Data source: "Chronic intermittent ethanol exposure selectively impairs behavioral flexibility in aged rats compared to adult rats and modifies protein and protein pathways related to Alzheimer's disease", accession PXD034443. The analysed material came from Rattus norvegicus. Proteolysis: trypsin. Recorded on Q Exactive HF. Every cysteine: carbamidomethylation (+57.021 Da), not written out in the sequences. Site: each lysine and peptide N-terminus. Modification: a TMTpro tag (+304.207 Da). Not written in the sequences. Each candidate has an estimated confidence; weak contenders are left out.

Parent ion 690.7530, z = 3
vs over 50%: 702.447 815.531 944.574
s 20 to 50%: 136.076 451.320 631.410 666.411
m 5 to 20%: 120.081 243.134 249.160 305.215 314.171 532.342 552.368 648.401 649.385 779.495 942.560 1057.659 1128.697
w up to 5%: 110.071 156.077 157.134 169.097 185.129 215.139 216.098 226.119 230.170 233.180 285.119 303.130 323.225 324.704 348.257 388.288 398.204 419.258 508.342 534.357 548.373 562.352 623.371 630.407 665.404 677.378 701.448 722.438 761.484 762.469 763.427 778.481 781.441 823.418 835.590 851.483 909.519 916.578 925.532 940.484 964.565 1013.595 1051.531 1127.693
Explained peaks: 451.32 -> y1 | 552.37 -> y2 | 666.41 -> y3 | 779.50 -> y4 | 942.56 -> y5 | 1013.60 -> y6 | 419.26 -> b1 | 532.34 -> b2 | 631.41 -> b3 | 702.45 -> b4 | 815.53 -> b5 | 944.57 -> b6 | 1057.66 -> b7 | 1128.70 -> b8 | 534.36 -> y2-18 | 648.40 -> y3-18 | 649.39 -> y3-17 | 324.70 -> y3-18(2+) | 761.48 -> y4-18 | 762.47 -> y4-17 | 925.53 -> y5-17 | 916.58 -> a6 | 157.13 -> internal AI-28 | 185.13 -> internal AI | 215.14 -> internal IE-28 | 216.10 -> internal NT | 243.13 -> internal IE | 314.17 -> internal AIE | 136.08 -> immonium Y | 305.22 -> intact tag
Peptide: NLVAIELAYINTK
Confidence: 0.99
Theoretical neutral mass: 2069.2382 Da
Mass error: -0.5 ppm
Matched intensity: 85%
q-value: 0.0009
Measured neutral mass: 2069.237 Da
Cleavage: one end was not made by the enzyme